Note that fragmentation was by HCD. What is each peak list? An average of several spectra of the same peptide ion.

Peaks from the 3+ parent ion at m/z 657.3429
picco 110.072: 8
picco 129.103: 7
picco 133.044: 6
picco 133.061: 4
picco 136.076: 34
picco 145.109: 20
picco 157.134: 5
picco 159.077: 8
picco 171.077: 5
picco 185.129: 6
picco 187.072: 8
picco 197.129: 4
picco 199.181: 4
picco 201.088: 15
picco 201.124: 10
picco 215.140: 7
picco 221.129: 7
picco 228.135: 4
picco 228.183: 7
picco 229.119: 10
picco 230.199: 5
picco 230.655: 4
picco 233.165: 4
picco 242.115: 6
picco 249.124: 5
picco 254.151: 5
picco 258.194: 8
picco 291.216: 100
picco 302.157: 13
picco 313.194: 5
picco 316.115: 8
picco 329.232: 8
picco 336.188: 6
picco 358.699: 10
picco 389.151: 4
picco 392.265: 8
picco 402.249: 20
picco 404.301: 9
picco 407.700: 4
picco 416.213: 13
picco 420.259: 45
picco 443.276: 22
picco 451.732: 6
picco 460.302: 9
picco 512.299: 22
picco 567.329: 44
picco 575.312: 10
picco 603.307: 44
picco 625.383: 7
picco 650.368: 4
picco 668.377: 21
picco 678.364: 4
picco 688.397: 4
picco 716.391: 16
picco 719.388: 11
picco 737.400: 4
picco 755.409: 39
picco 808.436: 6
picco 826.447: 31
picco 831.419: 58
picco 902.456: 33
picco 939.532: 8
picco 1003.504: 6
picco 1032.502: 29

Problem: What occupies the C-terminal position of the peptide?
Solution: The residue is lysine (K).

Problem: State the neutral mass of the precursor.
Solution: Neutral mass: 1969.007 Da; formula: (m/z − 1.00728) × 3.

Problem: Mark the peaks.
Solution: 291.216 y1 +K(itraq4); 420.259 y2 +E; 567.329 y3 +F; 668.377 y4 +T; 755.409 y5 +S; 826.447 y6 +A; 939.532 y7 +I; 258.194 b1 +(itraq4)-L; 329.232 b2 +A; 443.276 b3 +N; 603.307 b4 +C(cam); 716.391 b5 +L; 831.419 b6 +D; 902.456 b7 +A; 402.249 y2-H2O; 650.368 y4-H2O; 737.400 y5-H2O; 808.436 y6-H2O; 230.199 a1; 575.312 a4; 688.397 a5; 157.134 int(IA-CO); 159.077 int(AS); 185.129 int(IA); 187.072 int(DA); 201.088 int(AE); 201.124 int(LD-CO); 221.129 int(TF-CO); 229.119 int(LD); 249.124 int(TF); 316.115 int(DAE); 389.151 int(C(cam)LD); 133.044 Imm-C(cam); 145.109 cleaved tag

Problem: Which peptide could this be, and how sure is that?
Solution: (itraq4)-LANC(cam)LDAEIASTFEK(itraq4)
How sure: 0.99